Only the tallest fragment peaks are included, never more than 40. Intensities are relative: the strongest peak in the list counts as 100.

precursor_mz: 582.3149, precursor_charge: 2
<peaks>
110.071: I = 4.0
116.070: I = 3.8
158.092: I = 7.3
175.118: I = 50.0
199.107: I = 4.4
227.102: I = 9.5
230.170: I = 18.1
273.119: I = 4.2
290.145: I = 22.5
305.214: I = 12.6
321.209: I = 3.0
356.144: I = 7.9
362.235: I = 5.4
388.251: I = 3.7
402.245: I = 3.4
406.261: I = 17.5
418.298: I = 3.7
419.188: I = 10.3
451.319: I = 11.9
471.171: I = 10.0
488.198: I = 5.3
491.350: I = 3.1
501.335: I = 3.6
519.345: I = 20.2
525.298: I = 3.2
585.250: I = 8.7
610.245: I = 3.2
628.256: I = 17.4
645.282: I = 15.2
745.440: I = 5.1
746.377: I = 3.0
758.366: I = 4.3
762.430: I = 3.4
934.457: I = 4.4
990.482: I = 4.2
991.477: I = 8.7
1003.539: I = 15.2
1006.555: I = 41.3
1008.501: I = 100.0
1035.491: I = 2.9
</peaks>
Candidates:
#1 (tmtpro)-TLEPEDR 0.70
#2 (tmtpro)-TELPEDR 0.05
Measured neutral mass: 1162.615 Da
Annotated peaks (best match): y1-NH3 = 158.092; y1 = 175.118; y2-NH3 = 273.119; y2 = 290.145; cleaved tag = 305.214; int EPE = 356.144; b1 = 406.261; y3 = 419.188; int EPED = 471.171; a2 = 491.350; b2-H2O = 501.335; b2 = 519.345; y5-NH3 = 628.256; y5 = 645.282; b4 = 745.440; y6 = 758.366

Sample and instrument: The sample was prepared from Mus musculus. Experimental condition: material: chondrocytes; extract: total protein (unenriched); fraction: 10. Enzymatic digestion was performed using trypsin. The mass spectrometer used for acquisition was Orbitrap Fusion Lumos.